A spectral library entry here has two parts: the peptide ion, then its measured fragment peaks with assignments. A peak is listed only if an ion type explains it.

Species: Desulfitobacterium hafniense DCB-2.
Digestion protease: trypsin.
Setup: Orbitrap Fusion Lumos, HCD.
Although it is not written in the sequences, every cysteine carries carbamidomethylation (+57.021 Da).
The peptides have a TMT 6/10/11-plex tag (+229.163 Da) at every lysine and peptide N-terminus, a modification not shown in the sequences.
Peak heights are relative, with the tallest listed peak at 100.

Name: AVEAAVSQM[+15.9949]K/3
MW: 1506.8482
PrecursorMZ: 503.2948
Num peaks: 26
101.072 3 immonium Q
102.056 5 immonium E
187.109 4 VS internal
216.100 9 SQ internal
230.172 27 whole tag
273.215 6 a1+
301.210 9 b1+
372.284 4 a2+
376.279 46 y1+
400.279 13 b2+
459.317 29 y2-CH4SO+
501.329 4 a3+
523.316 23 y2+
529.323 37 b3+
572.366 5 a4+
587.377 9 y3-CH4SO+
600.361 76 b4+
634.349 5 y3-NH3+
643.403 14 a5+
651.375 4 y3+
671.399 100 b5+
674.409 26 y4-CH4SO+
738.408 10 y4+
742.471 3 a6+
770.468 11 b6+
839.491 5 b7-H2O+
Chance of being right: 0.99

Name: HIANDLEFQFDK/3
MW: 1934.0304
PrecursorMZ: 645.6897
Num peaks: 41
101.072 3 immonium Q
102.056 3 immonium E
110.072 2 immonium H
120.082 48 immonium F
186.089 2 AN internal
230.079 5 ND internal
230.172 43 whole tag
240.662 7 b2++
243.136 3 LE internal
276.137 9 FQ internal
276.181 11 b3++
301.117 6 AND internal
333.203 14 b4++
339.237 7 a1+
367.233 54 b1+
374.717 5 y4-H2O++
376.279 57 y1+
382.204 10 b5-NH3++
390.717 100 b5++
447.260 7 b6++
452.323 4 a2+
480.318 31 b2+
491.307 47 y2+
511.782 7 b7++
551.356 19 b3+
638.377 65 y3+
665.400 11 b4+
748.425 4 y4-H2O+
749.410 19 y4-NH3+
763.402 2 b5-NH3+
766.436 19 y4+
780.427 79 b5+
865.517 5 a6+
893.512 17 b6+
913.506 15 y5+
994.560 7 a7+
1005.535 2 b7-NH3+
1022.555 30 b7+
1042.550 5 y6+
1141.630 3 a8+
1169.625 3 b8+
Chance of being right: 0.99

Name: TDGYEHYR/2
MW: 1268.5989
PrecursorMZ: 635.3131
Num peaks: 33
102.056 6 immonium E
110.072 87 immonium H
112.088 6 immonium R-NH3
136.077 27 immonium Y
158.094 12 y1-NH3+
175.120 56 y1+
230.172 49 whole tag
249.100 12 EH-H2O internal
267.111 11 EH internal
273.137 11 HY-CO internal
301.133 17 HY internal
321.158 8 y2-NH3+
331.220 7 b1+
338.185 19 y2+
446.250 33 b2+
458.219 26 y3-NH3+
466.725 24 b6++
475.246 30 y3+
503.271 17 b3+
548.256 6 b7++
626.307 10 parent-H2O++
626.799 13 parent-NH3++
638.341 28 a4+
666.337 32 b4+
767.385 24 a5+
795.380 100 b5+
807.346 12 y6-NH3+
824.376 87 y6+
904.448 12 a6+
921.393 6 y7-H2O+
922.375 6 y7-NH3+
932.439 27 b6+
939.404 18 y7+
Chance of being right: 0.99